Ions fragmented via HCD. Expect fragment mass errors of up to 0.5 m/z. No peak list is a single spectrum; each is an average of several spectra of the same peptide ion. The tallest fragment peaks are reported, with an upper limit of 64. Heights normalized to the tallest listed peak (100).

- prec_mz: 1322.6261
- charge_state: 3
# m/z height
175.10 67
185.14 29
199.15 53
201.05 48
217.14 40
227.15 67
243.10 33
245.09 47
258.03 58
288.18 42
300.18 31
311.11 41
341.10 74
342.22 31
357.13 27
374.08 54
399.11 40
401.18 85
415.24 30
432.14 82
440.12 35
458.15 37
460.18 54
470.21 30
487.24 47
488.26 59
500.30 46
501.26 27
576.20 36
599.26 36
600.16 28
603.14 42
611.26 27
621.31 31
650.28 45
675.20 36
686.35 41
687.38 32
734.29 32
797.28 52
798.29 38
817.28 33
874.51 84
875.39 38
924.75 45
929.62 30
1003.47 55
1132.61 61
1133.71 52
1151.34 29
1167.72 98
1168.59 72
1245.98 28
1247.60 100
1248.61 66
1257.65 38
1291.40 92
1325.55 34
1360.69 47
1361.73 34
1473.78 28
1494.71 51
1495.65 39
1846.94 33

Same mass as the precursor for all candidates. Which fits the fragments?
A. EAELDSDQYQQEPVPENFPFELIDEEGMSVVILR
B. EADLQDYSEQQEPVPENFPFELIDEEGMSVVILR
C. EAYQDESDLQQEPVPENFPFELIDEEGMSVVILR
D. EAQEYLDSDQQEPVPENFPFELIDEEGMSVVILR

Candidate D, EAQEYLDSDQQEPVPENFPFELIDEEGMSVVILR. Counting the matched b and y ions gives 18 for A, 18 for B, 18 for C and 20 for D.

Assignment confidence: 99%
Peak identities: 175.10 -> y1; 201.05 -> b2; 288.18 -> y2; 300.18 -> y5^2; 311.11 -> b3-H2O or b5^2; 401.18 -> y3; 440.12 -> b4-H2O; 458.15 -> b4; 500.30 -> y4; 599.26 -> y5; 621.31 -> b5; 686.35 -> y6; 734.29 -> b6; 874.51 -> y8; 875.39 -> y8 isotope; 1003.47 -> y9; 1132.61 -> y10; 1133.71 -> y10 isotope; 1151.34 -> a10; 1167.72 -> y20^2; 1247.60 -> y11; 1248.61 -> y11 isotope; 1360.69 -> y12; 1361.73 -> y12 isotope; 1473.78 -> y13; 1846.94 -> y16